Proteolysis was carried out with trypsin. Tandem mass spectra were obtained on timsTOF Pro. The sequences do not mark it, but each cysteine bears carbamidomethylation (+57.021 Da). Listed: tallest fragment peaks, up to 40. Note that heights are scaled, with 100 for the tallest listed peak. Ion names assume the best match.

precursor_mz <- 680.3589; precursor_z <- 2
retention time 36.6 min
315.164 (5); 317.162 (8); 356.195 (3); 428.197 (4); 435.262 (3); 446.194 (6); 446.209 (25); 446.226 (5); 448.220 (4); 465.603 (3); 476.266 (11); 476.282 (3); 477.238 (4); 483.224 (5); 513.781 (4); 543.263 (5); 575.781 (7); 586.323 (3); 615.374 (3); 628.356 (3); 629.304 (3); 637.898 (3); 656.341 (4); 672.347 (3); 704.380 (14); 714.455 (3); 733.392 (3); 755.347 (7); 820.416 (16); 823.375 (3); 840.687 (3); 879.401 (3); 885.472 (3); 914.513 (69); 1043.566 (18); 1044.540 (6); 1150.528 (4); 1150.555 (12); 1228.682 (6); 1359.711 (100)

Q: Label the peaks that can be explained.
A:
mz,ion
476.27,y4
704.38,y6 +LD
914.51,y8 +PL
1043.57,y9 +E
586.32,y10(2+) +K
1228.68,y11 +G
317.16,b3 +MGK
446.21,b4 +E
543.26,b5 +P
656.34,b6 +L
428.20,b4-H2O
1359.71,precursor

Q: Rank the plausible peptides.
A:
1. MGKEPLLDLGMR - very strong

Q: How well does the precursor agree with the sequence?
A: We calculate m/z 680.3598, so the error is -1.3 ppm.

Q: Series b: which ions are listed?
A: b3, b4, b5 and b6.